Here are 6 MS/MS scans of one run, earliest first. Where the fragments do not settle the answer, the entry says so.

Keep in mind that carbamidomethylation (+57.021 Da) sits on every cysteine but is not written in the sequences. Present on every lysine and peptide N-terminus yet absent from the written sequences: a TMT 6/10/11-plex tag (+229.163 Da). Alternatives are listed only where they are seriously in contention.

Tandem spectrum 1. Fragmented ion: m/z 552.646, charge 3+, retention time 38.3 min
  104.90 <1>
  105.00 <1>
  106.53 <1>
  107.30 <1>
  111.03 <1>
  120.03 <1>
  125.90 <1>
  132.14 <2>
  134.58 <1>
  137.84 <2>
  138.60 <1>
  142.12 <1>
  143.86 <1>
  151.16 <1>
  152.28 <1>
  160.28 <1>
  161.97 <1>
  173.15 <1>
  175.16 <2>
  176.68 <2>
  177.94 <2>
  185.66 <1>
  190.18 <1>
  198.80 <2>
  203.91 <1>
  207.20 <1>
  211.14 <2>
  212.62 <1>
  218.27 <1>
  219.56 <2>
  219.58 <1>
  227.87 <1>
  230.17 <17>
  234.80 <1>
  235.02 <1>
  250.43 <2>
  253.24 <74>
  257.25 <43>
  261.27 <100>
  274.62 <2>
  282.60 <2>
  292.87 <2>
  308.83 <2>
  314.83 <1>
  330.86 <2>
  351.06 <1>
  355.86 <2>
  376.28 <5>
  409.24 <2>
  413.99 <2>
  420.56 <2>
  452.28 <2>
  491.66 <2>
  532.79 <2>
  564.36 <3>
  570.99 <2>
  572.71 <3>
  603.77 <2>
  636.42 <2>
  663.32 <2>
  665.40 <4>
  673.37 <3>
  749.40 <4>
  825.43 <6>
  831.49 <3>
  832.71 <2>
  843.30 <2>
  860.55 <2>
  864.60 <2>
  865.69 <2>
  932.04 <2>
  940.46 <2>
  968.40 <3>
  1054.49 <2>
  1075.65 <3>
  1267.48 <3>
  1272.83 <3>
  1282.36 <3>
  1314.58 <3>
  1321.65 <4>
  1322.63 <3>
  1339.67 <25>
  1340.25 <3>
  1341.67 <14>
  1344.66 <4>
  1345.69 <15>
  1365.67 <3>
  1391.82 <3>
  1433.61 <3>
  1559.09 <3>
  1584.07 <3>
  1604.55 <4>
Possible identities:
#1 EKDCTSTK - very likely, 85%
Modifications: only the fixed ones; Calculated monoisotopic mass: 1654.9169 Da; Share of listed intensity explained: 9%; Organism: Mytilus galloprovincialis; Order taken from the database: E1-K2, S6-T7
Annotated peaks: 230.17: intact tag | 376.28: y1 | 564.36: y3 | 665.40: y4 | 825.43: y5 | 831.49: b3 | 940.46: y6

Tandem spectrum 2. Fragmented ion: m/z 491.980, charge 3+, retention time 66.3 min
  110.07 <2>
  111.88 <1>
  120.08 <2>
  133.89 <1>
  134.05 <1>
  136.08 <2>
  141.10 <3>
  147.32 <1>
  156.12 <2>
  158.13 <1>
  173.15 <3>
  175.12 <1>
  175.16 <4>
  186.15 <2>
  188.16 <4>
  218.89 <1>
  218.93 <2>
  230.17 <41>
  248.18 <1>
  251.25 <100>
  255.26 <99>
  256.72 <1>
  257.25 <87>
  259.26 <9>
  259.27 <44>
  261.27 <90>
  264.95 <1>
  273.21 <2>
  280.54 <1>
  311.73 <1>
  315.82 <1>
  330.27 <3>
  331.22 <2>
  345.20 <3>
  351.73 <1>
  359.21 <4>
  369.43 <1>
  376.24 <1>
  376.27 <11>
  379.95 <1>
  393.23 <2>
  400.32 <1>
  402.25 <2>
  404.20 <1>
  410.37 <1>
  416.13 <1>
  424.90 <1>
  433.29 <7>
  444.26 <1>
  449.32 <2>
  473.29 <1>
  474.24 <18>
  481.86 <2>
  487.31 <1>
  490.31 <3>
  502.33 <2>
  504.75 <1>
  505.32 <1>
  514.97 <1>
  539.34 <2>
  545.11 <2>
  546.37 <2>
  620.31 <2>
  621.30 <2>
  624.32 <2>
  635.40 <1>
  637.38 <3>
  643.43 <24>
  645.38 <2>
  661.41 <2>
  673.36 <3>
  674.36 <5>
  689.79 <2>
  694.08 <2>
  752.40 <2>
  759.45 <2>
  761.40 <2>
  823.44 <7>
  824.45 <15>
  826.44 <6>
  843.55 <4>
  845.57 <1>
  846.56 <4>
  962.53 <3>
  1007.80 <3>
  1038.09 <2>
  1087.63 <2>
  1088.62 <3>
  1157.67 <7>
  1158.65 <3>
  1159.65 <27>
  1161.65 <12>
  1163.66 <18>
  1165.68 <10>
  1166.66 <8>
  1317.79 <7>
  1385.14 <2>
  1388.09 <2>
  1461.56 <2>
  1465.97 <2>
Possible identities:
#1 EDKPLGK - very likely, 85%
Modifications: only the fixed ones; Calculated monoisotopic mass: 1472.9171 Da; Share of listed intensity explained: 14%; Organism: Mytilus galloprovincialis; Order taken from the database: none
Annotated peaks: 230.17: intact tag | 331.22: a1 | 359.21: b1 | 376.27: y1 | 433.29: y2 | 474.24: b2 | 546.37: y3 | 643.43: y4

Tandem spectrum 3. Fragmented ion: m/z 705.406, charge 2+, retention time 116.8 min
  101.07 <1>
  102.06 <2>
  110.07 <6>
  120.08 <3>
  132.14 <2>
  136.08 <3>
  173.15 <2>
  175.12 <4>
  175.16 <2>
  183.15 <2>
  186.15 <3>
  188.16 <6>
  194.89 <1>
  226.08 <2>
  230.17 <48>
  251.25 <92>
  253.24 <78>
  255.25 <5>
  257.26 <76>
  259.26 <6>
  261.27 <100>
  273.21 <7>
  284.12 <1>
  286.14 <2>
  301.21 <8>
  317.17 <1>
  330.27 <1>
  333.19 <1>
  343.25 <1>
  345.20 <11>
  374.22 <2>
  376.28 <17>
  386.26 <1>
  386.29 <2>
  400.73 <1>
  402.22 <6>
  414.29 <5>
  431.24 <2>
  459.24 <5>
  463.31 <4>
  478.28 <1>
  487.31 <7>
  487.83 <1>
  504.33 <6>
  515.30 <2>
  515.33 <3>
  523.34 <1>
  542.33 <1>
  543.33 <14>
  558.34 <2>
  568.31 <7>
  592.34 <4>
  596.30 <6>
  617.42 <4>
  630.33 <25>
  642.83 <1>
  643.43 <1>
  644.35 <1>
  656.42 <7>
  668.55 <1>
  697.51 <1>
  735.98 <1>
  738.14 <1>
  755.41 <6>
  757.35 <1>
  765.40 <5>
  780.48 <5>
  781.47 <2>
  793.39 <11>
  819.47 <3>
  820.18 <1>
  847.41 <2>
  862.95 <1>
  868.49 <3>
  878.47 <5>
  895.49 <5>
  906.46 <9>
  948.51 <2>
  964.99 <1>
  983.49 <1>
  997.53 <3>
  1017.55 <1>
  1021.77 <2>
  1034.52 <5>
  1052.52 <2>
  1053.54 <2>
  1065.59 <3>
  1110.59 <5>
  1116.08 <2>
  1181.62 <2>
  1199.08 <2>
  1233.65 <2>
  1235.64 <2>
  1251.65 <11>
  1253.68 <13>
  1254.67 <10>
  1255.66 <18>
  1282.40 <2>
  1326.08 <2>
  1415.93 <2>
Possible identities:
#1 DGIDYLQK - very likely, 90%
Modifications: only the fixed ones; Calculated monoisotopic mass: 1408.7968 Da; Share of listed intensity explained: 21%; Order taken from the database: none
Annotated peaks: 101.07: imm Q | 136.08: imm Y | 230.17: intact tag | 345.20: b1 | 374.22: a2 | 376.28: y1 | 402.22: b2 | 487.31: a3 | 504.33: y2 | 515.30: b3 | 617.42: y3 | 630.33: b4 | 765.40: a5 | 780.48: y4 | 793.39: b5 | 878.47: y5-NH3

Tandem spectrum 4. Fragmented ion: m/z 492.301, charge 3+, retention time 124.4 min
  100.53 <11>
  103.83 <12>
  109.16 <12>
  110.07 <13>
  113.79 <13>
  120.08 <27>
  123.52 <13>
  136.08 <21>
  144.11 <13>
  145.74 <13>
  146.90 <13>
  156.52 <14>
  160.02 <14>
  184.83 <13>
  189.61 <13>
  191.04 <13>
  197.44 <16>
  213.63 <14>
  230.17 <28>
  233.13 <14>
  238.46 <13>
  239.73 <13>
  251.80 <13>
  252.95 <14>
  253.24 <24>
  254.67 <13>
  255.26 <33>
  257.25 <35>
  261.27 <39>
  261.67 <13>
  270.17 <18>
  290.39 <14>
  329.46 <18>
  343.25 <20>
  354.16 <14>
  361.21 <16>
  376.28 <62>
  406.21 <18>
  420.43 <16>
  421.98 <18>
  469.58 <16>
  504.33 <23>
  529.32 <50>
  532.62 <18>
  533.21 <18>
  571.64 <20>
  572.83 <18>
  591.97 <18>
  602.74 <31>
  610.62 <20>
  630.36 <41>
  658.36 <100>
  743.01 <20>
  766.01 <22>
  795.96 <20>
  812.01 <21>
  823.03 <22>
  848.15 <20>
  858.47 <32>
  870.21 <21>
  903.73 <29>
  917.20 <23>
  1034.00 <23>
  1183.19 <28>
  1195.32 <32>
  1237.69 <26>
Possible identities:
#1 LEGEISLQK - likely, 80%
Annotated peaks: 230.17: intact tag | 343.25: b1 | 376.28: y1 | 504.33: y2 | 529.32: b3 | 630.36: a4 | 658.36: b4 | 858.47: b6

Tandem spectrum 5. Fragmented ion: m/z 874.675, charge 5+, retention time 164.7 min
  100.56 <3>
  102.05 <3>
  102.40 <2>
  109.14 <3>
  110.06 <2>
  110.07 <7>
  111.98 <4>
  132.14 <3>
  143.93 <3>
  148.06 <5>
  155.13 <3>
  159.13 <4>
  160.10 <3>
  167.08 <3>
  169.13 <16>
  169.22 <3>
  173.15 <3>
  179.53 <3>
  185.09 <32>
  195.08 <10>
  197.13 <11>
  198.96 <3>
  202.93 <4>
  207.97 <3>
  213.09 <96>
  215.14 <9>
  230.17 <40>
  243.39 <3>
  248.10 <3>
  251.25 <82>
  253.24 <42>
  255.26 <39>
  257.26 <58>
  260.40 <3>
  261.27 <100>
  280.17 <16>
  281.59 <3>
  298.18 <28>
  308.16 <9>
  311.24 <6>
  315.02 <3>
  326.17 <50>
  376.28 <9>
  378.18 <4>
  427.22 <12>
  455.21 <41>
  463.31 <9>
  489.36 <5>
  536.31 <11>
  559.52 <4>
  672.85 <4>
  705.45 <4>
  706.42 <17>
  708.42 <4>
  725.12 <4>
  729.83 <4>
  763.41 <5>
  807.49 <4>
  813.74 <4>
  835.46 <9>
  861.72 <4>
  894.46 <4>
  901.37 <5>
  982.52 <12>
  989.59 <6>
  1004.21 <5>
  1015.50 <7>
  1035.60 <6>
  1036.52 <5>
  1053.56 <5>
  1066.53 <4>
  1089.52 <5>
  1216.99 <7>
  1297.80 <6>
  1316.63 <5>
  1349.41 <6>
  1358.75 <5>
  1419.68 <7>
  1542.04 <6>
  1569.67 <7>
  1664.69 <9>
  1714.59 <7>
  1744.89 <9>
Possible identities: no confident match

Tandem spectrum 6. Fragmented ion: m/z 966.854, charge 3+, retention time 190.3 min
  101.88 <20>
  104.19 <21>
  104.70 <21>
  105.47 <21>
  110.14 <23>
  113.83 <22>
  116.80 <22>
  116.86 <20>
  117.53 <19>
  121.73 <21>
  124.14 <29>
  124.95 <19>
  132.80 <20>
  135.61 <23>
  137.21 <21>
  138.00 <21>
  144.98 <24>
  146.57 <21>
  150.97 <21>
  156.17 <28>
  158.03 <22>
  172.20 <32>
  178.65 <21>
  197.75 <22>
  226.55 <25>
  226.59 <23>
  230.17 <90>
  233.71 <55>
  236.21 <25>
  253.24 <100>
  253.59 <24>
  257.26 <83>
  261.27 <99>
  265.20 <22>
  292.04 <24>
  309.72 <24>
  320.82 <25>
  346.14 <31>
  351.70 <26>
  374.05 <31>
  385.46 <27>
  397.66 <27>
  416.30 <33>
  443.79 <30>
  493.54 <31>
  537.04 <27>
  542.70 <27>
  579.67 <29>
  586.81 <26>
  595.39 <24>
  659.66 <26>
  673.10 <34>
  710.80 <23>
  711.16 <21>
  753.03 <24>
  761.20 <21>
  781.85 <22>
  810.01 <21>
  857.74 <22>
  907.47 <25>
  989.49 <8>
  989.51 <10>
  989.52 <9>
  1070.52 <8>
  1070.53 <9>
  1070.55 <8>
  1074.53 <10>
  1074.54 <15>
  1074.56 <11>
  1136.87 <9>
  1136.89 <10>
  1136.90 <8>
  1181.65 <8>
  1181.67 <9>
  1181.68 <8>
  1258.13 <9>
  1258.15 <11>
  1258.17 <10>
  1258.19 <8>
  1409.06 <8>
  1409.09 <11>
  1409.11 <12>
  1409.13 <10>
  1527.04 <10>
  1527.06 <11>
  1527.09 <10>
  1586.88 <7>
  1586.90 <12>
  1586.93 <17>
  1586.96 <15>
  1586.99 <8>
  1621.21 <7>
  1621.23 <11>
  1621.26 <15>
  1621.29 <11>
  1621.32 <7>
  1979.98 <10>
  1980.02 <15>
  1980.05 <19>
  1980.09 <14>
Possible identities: unknown

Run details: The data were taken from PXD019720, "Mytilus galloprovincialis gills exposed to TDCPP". The sample analysed here came from Mytilus galloprovincialis. Recorded for this sample: run type: fraction series; material: gills; mixed conditions: control, solvent control (acetone) and TDCPP 10 µg/L at 7 and 28 days; extract: high pH reversed-phase peptide fraction; fraction: fraction 4. The proteins underwent trypsin digestion. Measured on LTQ Orbitrap Elite.